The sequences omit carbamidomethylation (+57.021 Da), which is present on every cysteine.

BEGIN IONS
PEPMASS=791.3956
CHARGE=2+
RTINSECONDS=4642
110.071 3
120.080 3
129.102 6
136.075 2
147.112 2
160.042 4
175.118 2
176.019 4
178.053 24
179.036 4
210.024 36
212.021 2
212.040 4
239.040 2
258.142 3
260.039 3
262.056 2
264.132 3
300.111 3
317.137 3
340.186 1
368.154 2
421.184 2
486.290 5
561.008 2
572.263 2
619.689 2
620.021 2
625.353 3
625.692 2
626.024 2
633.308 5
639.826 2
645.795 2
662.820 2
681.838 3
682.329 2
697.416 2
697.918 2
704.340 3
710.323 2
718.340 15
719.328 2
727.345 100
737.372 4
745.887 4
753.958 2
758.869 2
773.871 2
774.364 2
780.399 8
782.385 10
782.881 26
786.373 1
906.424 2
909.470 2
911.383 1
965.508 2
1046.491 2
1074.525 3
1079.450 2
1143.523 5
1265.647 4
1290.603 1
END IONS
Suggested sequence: CRVNSAAFPAPIEK and a sodium ion in place of a proton (+21.982 Da), position not fixed by the fragments, outside chance
Precursor neutral mass: 1580.777 Da
Peak annotations:
- 147.112: y1
- 965.508: y9
- 1265.647: y12
- 317.137: b2
- 906.424: b8
- 1074.525: b10
- 718.340: b13++
- 129.102: y1-H2O
- 300.111: b2-NH3
- 782.385: p-H2O++
- 782.881: p-NH3++
- 120.080: imm F

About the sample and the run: Organisms in this study: Homo sapiens and Mus musculus. Cleavage enzyme: trypsin. Instrument = Q Exactive.